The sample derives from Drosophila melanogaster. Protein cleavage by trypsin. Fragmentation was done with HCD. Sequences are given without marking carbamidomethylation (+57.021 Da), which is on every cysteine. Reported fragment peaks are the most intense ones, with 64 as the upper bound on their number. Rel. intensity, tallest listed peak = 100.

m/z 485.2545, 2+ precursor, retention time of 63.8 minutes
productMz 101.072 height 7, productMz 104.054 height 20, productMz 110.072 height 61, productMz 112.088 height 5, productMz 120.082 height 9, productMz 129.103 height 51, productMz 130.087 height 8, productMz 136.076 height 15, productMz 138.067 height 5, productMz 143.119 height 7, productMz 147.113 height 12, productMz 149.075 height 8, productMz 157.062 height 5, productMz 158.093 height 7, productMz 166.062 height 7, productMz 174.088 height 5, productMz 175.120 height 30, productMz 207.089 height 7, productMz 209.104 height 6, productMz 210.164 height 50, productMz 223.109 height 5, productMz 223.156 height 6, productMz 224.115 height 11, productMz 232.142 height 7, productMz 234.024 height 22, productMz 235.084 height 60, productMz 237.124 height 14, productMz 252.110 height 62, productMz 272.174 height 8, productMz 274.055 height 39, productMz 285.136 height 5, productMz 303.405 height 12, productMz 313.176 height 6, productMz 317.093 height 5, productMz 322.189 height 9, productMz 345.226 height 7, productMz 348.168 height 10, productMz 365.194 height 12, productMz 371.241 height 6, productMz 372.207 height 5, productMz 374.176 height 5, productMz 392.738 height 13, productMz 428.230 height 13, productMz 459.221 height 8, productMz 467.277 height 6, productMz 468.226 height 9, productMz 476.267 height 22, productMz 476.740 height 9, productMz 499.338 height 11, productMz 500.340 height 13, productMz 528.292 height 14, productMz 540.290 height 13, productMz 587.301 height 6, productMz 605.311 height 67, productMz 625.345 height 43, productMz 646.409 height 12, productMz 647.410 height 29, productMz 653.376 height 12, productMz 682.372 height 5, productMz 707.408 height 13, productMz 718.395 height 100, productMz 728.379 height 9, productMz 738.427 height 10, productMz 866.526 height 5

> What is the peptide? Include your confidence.
NHLEMIGR
Estimated confidence: firm, 99%

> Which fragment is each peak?
718.395 y6, 605.311 y5, 252.110 b2, 110.072 imm(H), 235.084 b2-NH3, 175.120 y1, 476.267 y4, 104.054 imm(M), 428.230 y7++, 365.194 b3, 224.115 a2, 348.168 b3-NH3, 476.740 precursor-NH3++, 158.093 y1-NH3, 345.226 y3, 232.142 y2, 587.301 y5-H2O, 112.088 imm(R-NH3), 374.176 internal LEM